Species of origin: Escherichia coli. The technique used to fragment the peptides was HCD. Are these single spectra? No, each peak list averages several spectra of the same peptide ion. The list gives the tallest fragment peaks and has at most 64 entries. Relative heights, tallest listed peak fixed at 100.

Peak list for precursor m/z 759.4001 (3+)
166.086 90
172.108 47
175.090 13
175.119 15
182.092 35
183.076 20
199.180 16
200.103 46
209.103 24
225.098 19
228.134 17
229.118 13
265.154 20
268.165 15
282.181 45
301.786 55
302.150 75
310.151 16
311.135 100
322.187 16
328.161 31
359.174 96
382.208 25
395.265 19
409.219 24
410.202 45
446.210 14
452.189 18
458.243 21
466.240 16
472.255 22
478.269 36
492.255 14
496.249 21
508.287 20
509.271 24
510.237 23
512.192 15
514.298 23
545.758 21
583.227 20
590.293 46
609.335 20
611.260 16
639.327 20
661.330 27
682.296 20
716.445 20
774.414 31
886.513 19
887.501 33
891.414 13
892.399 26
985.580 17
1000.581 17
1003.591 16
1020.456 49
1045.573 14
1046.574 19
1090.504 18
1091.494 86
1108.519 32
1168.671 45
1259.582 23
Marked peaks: 166.086 y1 +F; 265.154 y2 +V; 590.293 y5 +HST; 661.330 y6 +A; 774.414 y7 +I; 887.501 y8 +I; 1000.581 y9 +L; 1168.671 y11 +PA; 200.103 b2 +QA; 328.161 b3 +Q; 1108.519 b10; 182.092 b2-H2O; 183.076 b2-NH3; 310.151 b3-H2O; 311.135 b3-NH3; 409.219 b4-H2O; 410.202 b4-NH3; 508.287 b5-H2O; 509.271 b5-NH3; 639.327 b6-H2O; 891.414 b8-H2O; 892.399 b8-NH3; 446.210 b8-H2O^2+; 1020.456 b9-NH3; 510.237 b9-H2O^2+; 1090.504 b10-H2O; 1091.494 b10-NH3; 545.758 b10-H2O^2+; 1259.582 b12-NH3; 172.108 a2; 209.103 internal AH; 225.098 internal HS; 228.134 internal QV; 282.181 internal PAL; 322.187 internal IAH; 395.265 internal PALI; 452.189 internal HDQA; 458.243 internal QVVM; 512.192 internal MHDQ
Interpretation: QAQVVMHDQAPALIIAHSTVF - 0.99
Formula: C102H162N28O29S; Bonds covered: 10 of 20; Protein: Dipeptide-binding protein (dppA, P23847); Protein positions: 489-509; Protein's organism: Escherichia coli; Stretches of unproven order: Q1-A2, V4-A10, P11-A12, H17-T19